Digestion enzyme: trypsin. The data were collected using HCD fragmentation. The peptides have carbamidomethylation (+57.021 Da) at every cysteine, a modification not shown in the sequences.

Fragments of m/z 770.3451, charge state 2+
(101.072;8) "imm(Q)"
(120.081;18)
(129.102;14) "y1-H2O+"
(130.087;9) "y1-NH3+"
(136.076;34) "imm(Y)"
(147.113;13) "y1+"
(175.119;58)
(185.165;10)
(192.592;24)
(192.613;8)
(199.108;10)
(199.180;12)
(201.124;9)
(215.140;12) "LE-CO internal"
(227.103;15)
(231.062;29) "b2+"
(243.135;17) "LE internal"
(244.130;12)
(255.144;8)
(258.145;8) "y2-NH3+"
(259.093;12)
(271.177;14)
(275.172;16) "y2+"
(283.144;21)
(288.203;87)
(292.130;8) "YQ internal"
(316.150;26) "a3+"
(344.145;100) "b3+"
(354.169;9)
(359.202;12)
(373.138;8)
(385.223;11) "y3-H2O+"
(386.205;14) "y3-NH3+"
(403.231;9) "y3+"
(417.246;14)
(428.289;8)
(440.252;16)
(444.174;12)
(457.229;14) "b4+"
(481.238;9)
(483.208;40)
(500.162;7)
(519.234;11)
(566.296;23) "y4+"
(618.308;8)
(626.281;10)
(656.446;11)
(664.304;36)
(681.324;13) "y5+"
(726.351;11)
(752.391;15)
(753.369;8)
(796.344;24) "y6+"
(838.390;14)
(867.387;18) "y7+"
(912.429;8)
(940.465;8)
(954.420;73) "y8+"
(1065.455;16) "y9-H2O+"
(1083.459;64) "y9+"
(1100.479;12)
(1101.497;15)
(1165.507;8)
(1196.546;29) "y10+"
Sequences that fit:
1. DDILESADDYQQK (99%)
Chemical formula: C64H98N16O28
Calculated mass: 1538.6736 Da
Mass error: +1.3 ppm
Bond coverage: 11 of 12
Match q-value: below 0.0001
Neutral mass: 1538.676 Da
Order not fixed by the main ion series: none